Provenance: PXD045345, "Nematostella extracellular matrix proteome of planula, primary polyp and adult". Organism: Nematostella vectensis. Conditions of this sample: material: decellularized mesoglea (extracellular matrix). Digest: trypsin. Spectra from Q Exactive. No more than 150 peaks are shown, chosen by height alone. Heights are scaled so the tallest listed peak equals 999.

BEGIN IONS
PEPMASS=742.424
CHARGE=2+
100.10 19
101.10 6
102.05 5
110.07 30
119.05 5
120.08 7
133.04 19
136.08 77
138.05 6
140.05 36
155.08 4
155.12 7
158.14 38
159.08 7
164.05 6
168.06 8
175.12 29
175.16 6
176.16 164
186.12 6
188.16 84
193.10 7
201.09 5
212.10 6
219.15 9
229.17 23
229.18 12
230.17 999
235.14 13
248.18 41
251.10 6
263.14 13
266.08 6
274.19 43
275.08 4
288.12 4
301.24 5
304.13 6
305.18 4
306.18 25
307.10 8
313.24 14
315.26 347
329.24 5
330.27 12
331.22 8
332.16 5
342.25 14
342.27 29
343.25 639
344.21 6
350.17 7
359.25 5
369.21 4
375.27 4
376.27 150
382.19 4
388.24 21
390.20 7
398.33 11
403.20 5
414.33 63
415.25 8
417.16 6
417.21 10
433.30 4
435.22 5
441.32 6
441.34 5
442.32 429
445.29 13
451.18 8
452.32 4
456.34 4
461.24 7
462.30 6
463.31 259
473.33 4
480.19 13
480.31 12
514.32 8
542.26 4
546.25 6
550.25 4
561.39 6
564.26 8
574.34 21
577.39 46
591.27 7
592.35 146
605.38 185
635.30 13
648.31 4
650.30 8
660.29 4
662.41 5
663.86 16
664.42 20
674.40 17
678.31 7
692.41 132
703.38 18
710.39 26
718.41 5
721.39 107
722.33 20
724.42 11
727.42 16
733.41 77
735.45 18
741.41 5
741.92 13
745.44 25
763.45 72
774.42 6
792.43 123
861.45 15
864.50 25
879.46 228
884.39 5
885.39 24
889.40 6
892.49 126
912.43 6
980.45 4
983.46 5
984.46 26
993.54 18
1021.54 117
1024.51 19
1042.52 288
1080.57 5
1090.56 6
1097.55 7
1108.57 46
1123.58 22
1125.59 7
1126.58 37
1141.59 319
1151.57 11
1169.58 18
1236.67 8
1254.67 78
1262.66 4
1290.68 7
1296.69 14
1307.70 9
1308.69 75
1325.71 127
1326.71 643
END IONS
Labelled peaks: 376.27 = y1, 463.31 = y2, 592.35 = y3, 721.39 = y4, 792.43 = y5, 879.46 = y6, 1042.52 = y7, 1141.59 = y8, 343.25 = b1, 442.32 = b2, 605.38 = b3, 692.41 = b4, 763.45 = b5, 892.49 = b6, 1021.54 = b7, 1108.57 = b8, 359.25 = y1-NH3, 445.29 = y2-H2O, 574.34 = y3-H2O, 703.38 = y4-H2O, 774.42 = y5-H2O, 861.45 = y6-H2O, 1024.51 = y7-H2O, 1123.58 = y8-H2O, 674.40 = b4-H2O, 745.44 = b5-H2O, 1090.56 = b8-H2O, 315.26 = a1, 414.33 = a2, 577.39 = a3, 664.42 = a4, 735.45 = a5, 864.50 = a6, 993.54 = a7, 1080.57 = a8, 733.41 = prec-H2O^2, 159.08 = int(SA), 201.09 = int(AE), 235.14 = int(VY-CO), 251.10 = int(YS), 263.14 = int(VY), 288.12 = int(SAE), 332.16 = int(VYS-H2O), 350.17 = int(VYS), 417.16 = int(SAEE), 451.18 = int(YSAE), 102.05 = Imm-E, 136.08 = Imm-Y, 230.17 = intact tag
Hits:
  [TMT6plex]-IVYSAEESK[TMT6plex] (almost certain)
Elemental formula: C61[13C]8H112N12[15N]2O21
Theoretical neutral mass: 1482.8336 Da
Explained intensity: 70%
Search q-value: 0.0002
From protein: FERM, RhoGEF and pleckstrin domain-containing protein 2 (NEMVEDRAFT_v1g216385, A7SRN5)
Observed mass: 1482.833 Da
Order taken from the database: none